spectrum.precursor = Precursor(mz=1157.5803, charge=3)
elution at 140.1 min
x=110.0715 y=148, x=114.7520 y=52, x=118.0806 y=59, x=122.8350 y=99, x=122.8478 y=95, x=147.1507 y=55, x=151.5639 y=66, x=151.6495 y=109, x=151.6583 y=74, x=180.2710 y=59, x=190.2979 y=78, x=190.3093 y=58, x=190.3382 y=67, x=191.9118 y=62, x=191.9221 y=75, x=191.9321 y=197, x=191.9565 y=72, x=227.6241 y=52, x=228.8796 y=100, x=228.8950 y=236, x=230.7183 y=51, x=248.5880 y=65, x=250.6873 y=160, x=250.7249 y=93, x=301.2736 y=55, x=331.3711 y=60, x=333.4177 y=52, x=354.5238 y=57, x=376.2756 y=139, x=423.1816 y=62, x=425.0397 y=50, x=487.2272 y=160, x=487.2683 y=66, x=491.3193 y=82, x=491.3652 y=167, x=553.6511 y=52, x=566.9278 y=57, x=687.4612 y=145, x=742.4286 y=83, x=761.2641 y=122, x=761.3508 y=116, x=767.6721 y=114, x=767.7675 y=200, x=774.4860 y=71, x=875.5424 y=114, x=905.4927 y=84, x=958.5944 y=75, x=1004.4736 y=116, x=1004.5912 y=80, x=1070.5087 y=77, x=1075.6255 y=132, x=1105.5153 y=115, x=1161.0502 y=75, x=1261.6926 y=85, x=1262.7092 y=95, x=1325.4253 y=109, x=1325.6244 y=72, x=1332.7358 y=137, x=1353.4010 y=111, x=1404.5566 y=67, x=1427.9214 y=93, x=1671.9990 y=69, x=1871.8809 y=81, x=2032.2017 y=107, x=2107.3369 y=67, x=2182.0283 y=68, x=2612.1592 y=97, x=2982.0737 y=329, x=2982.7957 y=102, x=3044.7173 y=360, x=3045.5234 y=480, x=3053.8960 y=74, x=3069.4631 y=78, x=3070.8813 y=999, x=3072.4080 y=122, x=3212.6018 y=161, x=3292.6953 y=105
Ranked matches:
- (tmt)-AAGAEIYSASEDTEFVHMAWAETSPTIK(tmt) [90%]
Mods: a TMT 6/10/11-plex tag on the N-terminus and a TMT 6/10/11-plex tag on K28 | Protein match: Alkyl hydroperoxide reductase C (BWR10_11970, A0AAX0K104) | Location: 63-90 | Protein's organism: Lacticaseibacillus rhamnosus
Fragment matches: 110.07: Imm-H; 376.28: y1; 687.46: y4; 742.43: b6; 774.49: y5; 875.54: y6; 905.49: b7; 1004.47: b17²⁺; 1004.59: y7; 1075.63: y8; 1105.52: b19²⁺; 1161.05: y18²⁺; 1261.69: y9; 1332.74: y10

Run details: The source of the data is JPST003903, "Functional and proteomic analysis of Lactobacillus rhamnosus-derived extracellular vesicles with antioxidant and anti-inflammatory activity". Source organism: Lacticaseibacillus rhamnosus. Digestion of the proteins employed trypsin. Fragmentation by HCD.